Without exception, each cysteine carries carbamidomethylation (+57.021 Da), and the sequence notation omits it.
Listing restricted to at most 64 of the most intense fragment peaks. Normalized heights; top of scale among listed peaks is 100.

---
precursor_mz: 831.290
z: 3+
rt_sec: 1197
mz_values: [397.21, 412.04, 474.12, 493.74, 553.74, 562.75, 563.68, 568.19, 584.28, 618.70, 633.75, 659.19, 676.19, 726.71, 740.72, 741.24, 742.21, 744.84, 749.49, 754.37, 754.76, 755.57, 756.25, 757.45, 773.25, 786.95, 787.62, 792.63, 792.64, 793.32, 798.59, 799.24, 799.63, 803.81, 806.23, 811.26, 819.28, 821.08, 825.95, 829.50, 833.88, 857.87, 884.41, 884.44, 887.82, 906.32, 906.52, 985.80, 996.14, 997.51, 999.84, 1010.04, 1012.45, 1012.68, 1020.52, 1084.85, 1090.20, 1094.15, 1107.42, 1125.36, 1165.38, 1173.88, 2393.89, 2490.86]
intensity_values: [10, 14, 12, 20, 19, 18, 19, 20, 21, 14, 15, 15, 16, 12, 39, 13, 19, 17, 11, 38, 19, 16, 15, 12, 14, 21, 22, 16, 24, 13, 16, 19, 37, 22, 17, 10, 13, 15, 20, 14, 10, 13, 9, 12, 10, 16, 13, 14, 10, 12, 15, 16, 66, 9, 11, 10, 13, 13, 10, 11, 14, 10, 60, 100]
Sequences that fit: {"EDRENS[Phospho]DDT[Phospho]EEEEEEVSYK": 0.90}
Elemental formula: C92H140N24O53P2
Bonds covered: 5 of 18
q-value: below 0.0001
Protein match: Zinc finger protein 652 (ZNF652, Q9Y2D9)
Residues: 95-113
Neutral mass: 2490.848 Da
Residues whose order the peaks leave open: E1-S6, D7-E10, E14-V16, S17-K19
Annotated peaks: 397.21 is y3, 754.37 is y6, 1012.45 is y8, 811.26 is b6, 676.19 is b10^2+, 740.72 is b11^2+, 756.25 is b12-H3PO4^2+

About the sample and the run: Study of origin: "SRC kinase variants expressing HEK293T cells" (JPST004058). The sample was taken from Homo sapiens. Experimental condition: strain: HEK293T; material: cell lysate; extract: TiO2 phosphopeptide enrichment. The sample was digested using trypsin.